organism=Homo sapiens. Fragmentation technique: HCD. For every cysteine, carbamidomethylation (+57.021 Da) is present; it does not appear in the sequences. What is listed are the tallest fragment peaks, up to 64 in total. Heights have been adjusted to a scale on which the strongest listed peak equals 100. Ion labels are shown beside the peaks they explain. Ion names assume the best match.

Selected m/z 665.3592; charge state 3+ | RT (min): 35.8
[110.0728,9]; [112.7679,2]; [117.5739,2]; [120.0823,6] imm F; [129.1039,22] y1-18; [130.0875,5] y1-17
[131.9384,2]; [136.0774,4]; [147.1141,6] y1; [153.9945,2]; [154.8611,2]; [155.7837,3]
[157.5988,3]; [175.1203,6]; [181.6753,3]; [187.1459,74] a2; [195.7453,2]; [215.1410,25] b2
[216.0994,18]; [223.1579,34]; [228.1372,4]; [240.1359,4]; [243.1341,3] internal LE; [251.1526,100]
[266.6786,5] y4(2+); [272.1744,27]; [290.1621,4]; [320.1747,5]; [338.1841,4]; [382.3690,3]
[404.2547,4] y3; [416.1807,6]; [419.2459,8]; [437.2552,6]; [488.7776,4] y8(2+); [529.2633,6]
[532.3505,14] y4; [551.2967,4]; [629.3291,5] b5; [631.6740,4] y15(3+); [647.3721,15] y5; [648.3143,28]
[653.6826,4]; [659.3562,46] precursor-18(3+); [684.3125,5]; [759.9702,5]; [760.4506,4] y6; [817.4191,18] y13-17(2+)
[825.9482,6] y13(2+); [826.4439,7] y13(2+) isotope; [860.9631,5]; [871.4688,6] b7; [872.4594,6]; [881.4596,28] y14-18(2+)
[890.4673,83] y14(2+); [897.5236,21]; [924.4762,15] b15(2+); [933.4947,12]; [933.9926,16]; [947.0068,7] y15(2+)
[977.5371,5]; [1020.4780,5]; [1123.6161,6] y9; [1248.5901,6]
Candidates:
  TLEERIEFSELDKKEK, secure
Molecular formula: C87H144N22O31 | Order taken from the database: E4-R5, I6-E7, S9-E10, K14-E15